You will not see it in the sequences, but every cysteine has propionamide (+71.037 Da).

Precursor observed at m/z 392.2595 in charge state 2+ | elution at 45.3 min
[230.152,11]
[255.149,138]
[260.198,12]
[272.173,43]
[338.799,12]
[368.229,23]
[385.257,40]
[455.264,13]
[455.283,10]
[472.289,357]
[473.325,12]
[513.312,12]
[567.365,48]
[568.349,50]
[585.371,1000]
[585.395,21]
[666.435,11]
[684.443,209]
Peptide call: VVLSLPR (high)
Mods: none; Chemical formula: C36H66N10O9; Monoisotopic mass: 782.5014 Da; Precursor mass error: +3.9 ppm; Bonds covered: 5 of 6; From protein: Cytoplasmic dynein 1 heavy chain 1 (DYNC1H1, Q14204); Neutral mass: 782.504 Da; Order not shown by the fragments: P6-R7
Ion assignments: 585.371 -> y(5); 472.289 -> y(4); 684.443 -> y(6); 255.149 -> y(2)-NH3; 568.349 -> y(5)-NH3; 567.365 -> y(5)-H2O; 272.173 -> y(2); 385.257 -> y(3); 368.229 -> y(3)-NH3; 455.264 -> y(4)-NH3; 666.435 -> y(6)-H2O

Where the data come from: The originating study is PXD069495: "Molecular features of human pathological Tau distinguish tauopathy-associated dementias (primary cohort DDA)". Sample organism: Homo sapiens. The protease used was trypsin. Run on timsTOF Pro.